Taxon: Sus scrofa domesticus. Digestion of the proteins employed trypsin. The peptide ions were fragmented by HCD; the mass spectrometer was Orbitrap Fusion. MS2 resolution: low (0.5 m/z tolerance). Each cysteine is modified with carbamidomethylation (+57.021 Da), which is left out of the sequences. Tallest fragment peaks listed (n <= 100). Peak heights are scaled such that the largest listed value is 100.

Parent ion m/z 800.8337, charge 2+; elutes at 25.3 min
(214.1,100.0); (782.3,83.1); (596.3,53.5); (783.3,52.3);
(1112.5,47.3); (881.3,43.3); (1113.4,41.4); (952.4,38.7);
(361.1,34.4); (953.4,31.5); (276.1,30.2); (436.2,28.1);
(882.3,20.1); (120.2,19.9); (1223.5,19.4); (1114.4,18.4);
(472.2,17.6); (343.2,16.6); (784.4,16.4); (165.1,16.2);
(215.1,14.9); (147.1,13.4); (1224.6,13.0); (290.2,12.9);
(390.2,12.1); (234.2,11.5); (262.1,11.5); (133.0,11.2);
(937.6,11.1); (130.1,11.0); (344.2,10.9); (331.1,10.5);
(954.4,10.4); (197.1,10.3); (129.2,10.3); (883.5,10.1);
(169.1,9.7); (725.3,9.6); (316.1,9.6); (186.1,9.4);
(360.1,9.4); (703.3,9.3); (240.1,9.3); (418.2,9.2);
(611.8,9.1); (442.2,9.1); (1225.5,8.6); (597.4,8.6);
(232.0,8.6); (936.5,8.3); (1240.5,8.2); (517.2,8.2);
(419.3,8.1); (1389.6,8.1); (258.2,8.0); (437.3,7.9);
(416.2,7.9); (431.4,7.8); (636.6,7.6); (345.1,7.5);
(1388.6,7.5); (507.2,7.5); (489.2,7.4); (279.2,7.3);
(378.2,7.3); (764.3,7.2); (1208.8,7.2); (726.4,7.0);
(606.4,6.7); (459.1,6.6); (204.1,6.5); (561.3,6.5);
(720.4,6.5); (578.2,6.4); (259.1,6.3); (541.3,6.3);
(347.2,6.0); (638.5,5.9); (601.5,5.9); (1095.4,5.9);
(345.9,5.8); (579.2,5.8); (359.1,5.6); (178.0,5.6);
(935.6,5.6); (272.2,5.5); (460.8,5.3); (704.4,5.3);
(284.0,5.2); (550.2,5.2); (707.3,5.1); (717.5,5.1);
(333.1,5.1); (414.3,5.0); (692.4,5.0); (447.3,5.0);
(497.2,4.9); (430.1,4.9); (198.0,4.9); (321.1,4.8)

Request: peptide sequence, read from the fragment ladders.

The precursor at m/z 800.8337 with charge 2+ has a neutral mass of 1599.653 Da.

y-ion ladder, read starting at the C-terminus, from H2O plus a proton (19.018):
y1 147.1: +128.1 = K/Q
y2 276.1: +129.0 = E
y3 436.2: +160.1 = C(+57.02)
y4 596.3: +160.1 = C(+57.02)
y5 725.3: +129.0 = E
y6 782.3: +57.0 = G
y7 881.3: +99.0 = V
y8 952.4: +71.1 = A
y9 1112.5: +160.1 = C(+57.02)
y10 1240.5: +128.0 = K/Q
End of the y ladder to MH+: 360.2 = residues left unassigned

The b series goes from the N-terminus, and its starting value is a proton (1.007):
b2 214.1: +213.1 = a gap that could be G + R, or N + V
b3 361.1: +147.0 = F
b4 489.2: +128.1 = K/Q
b6 720.4: +231.2 = a gap that could be A + C(+57.02)

Combined: [gap 213.1]F(K/Q)CAVGECCE(K/Q). These steps give only the mass of each gap.

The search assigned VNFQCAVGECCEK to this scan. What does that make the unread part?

- VN: calculated 213.111, observed 213.1
Whole peptide: calculated 1599.648 Da, measured 1599.653.

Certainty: very high
Fragment ions:
* 120.2 = immonium F
* 130.1 = y1-17
* 147.1 = y1
* 186.1 = a2
* 197.1 = b2-17
* 214.1 = b2
* 258.2 = y2-18
* 276.1 = y2
* 343.2 = b3-18
* 361.1 = b3
* 418.2 = y3-18
* 436.2 = y3
* 437.3 = y3+i
* 472.2 = b4-17
* 489.2 = b4
* 578.2 = y4-18
* 596.3 = y4
* 597.4 = y4+i
* 692.4 = a6
* 703.3 = b6-17
* 704.4 = b6-17+i
* 707.3 = y5-18
* 720.4 = b6
* 725.3 = y5
* 764.3 = y6-18
* 782.3 = y6
* 783.3 = y6+i
* 881.3 = y7
* 882.3 = y7+i
* 952.4 = y8
* 1095.4 = y9-17
* 1112.5 = y9
* 1113.4 = y9+i
* 1223.5 = y10-17
* 1224.6 = y10-17+i
* 1240.5 = y10